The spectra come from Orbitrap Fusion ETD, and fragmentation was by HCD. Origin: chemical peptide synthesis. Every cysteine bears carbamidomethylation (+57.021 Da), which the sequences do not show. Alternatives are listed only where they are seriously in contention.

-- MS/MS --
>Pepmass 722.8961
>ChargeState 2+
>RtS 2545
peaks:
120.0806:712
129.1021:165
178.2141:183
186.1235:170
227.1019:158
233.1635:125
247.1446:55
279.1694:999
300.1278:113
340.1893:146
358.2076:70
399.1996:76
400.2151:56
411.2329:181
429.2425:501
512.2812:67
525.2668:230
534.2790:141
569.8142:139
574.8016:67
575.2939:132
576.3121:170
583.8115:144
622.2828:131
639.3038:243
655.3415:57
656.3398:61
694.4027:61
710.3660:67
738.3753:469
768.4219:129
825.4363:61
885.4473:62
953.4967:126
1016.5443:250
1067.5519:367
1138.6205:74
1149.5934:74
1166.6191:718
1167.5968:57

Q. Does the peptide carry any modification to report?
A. No, none to report.

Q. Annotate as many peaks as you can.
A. y2 (279.17) | b12 (1166.62) | immonium F (120.08) | b5 (429.24) | b11 (1067.55) | y9 (1016.54) | b11-H2O 2+ (525.27) | b5-H2O (411.23) | b2 (186.12) | int. PE (227.10) | b12 2+ (583.81) | b11 2+ (534.28) | b12-NH3 2+ (575.29) | b8 (768.42) | b10 (953.50) | int. GQN (300.13) | int. GQNV (399.20) | a12 (1138.62) | b12-NH3 (1149.59) | b4 (358.21) | b12-H2O 2+ (574.80) | b9 (825.44) | b7 (655.34) | int. VF (247.14)

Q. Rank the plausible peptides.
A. {"GKTAAPELGQNVFI": "99%"}

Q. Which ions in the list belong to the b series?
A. b2, b4, b5, b7, b8, b9, b10, b11 and b12.

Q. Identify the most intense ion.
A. Ion: y2. m/z: 279.1694. Corresponds to the last 2 residues (FI), charge 1+.

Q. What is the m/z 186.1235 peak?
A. m/z 186.1235 is due to b2, that is, the first 2 residues (GK), charge 1+.

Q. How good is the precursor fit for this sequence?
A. Compared with the calculated m/z (722.8934), the error amounts to +3.8 ppm.